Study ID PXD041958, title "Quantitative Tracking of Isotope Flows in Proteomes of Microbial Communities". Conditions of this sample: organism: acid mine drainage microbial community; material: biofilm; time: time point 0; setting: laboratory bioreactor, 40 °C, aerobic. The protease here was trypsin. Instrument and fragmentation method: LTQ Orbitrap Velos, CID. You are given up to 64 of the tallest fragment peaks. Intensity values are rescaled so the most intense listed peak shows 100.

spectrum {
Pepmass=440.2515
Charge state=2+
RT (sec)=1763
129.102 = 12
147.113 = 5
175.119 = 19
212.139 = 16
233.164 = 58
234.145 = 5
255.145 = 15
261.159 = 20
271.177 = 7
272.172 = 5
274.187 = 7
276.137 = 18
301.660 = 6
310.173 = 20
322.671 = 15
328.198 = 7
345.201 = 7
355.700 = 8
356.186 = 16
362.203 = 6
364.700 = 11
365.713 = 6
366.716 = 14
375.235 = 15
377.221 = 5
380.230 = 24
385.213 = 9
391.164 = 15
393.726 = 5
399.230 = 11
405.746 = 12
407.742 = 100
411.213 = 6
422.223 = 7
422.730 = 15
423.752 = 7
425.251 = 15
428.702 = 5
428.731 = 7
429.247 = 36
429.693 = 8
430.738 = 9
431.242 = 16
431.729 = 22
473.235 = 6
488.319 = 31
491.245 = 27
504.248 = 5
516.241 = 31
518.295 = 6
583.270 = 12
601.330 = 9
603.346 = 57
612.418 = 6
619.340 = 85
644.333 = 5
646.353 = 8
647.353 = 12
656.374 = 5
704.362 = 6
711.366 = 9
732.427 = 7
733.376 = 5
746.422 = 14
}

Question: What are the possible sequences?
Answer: FLKEQSK 0.99

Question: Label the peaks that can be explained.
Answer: 129.102 -> y1-H2O, 147.113 -> y1, 233.164 -> a2, 234.145 -> y2, 261.159 -> b2, 301.660 -> y5-NH3²⁺, 310.173 -> y5²⁺, 362.203 -> y3, 366.716 -> y6²⁺, 431.242 -> parent-H2O²⁺, 473.235 -> y4-H2O, 491.245 -> y4, 518.295 -> b4, 601.330 -> y5-H2O, 619.340 -> y5, 646.353 -> b5, 732.427 -> y6